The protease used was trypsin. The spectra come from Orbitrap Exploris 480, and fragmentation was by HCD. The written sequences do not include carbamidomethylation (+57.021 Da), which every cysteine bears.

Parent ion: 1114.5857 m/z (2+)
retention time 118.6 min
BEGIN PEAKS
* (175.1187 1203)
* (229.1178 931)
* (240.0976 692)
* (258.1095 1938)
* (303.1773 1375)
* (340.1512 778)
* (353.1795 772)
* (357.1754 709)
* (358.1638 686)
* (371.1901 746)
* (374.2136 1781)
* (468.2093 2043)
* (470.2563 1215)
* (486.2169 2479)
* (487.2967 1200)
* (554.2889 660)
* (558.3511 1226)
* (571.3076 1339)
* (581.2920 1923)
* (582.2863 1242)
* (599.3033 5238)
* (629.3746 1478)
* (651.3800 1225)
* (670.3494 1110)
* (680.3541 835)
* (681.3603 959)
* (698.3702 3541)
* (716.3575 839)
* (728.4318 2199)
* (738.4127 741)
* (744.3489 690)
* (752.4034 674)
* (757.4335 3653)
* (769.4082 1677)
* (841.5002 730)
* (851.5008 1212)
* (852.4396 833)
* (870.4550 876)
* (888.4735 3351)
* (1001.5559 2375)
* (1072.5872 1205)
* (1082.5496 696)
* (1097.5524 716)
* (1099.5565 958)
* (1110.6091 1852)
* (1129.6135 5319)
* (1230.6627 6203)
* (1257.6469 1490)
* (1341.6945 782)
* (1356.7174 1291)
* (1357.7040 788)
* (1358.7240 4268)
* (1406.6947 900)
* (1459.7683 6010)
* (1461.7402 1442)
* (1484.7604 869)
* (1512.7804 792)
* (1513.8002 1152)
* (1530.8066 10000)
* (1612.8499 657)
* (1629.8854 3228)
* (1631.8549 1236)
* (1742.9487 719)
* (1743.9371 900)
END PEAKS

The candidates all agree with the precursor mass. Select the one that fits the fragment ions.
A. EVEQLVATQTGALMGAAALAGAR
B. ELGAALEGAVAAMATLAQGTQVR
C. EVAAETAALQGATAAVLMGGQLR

Result: A, EVEQLVATQTGALMGAAALAGAR. In terms of matched b and y ions, the counts are 24 for A, 2 for B and 3 for C.

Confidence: 0.99
Matched peaks: 175.1187 (y1) | 229.1178 (b2) | 240.0976 (internal EQ-H2O) | 258.1095 (internal EQ) | 303.1773 (y3) | 340.1512 (b3-H2O) | 353.1795 (internal EQL-H2O) | 357.1754 (internal VEQ) | 358.1638 (b3) | 371.1901 (internal EQL) | 374.2136 (y4) | 468.2093 (b4-H2O) | 486.2169 (b4) | 487.2967 (y5) | 571.3076 (a5) | 581.2920 (b5-H2O) | 599.3033 (b5) | 629.3746 (y7) | 680.3541 (b6-H2O) | 698.3702 (b6) | 757.4335 (y9) | 769.4082 (b7) | 852.4396 (b8-H2O) | 870.4550 (b8) | 888.4735 (y10) | 1001.5559 (y11) | 1072.5872 (y12) | 1099.5565 (b10) | 1129.6135 (y13) | 1230.6627 (y14) | 1341.6945 (y15-NH3) | 1358.7240 (y15) | 1459.7683 (y16) | 1512.7804 (y17-H2O) | 1530.8066 (y17) | 1612.8499 (y18-NH3) | 1629.8854 (y18) | 1742.9487 (y19)